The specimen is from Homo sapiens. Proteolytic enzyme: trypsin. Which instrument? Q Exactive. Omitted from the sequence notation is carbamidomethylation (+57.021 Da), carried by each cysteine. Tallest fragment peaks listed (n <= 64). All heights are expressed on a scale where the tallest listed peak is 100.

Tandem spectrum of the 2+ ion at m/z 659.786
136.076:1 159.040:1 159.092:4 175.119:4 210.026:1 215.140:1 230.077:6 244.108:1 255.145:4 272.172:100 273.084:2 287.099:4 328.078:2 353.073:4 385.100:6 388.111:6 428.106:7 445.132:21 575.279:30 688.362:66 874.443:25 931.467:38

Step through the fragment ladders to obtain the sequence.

Precursor neutral mass is 1317.557 Da (m/z 659.786, charge state 2+).

Reading from the C-terminal end, the y series starts at water plus a proton (19.018):
y1 175.119: +156.101 = R
y2 272.172: +97.053 = P
y(n) 575.279: +303.107 = residues not identified by this step
y(n) 688.362: +113.083 = L/I
y(n) 874.443: +186.081 = W
y(n) 931.467: +57.024 = G
Interval from the last y ion to the full peptide (MH+): 387.10 = residues not identified by this step

b ladder, starting at 1.007 for a proton, read from the N-terminus:
b1 159.040: +158.033 = D with the terminal +43.01
b2 273.084: +114.044 = N
b3 388.111: +115.027 = D
b4 445.132: +57.021 = G

That gives [+43.0058]-DNDGWL[gap 303.107]PR; these steps do not settle the rest. L is written for L/I.

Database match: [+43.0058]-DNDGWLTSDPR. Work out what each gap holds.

303.107 Da is TSD, whose residues add up to 303.107.
The peptide's calculated mass is 1317.559 Da.

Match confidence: highly likely
Peak labels: [(175.12, "y1"), (272.17, "y2"), (575.28, "y5"), (688.36, "y6"), (874.44, "y7"), (931.47, "y8"), (159.04, "b1"), (273.08, "b2"), (388.11, "b3"), (445.13, "b4"), (255.15, "y2-NH3"), (428.11, "b4-NH3"), (215.14, "int(LT)"), (230.08, "int(ND)"), (244.11, "int(GW)"), (287.10, "int(NDG)"), (159.09, "immonium W")]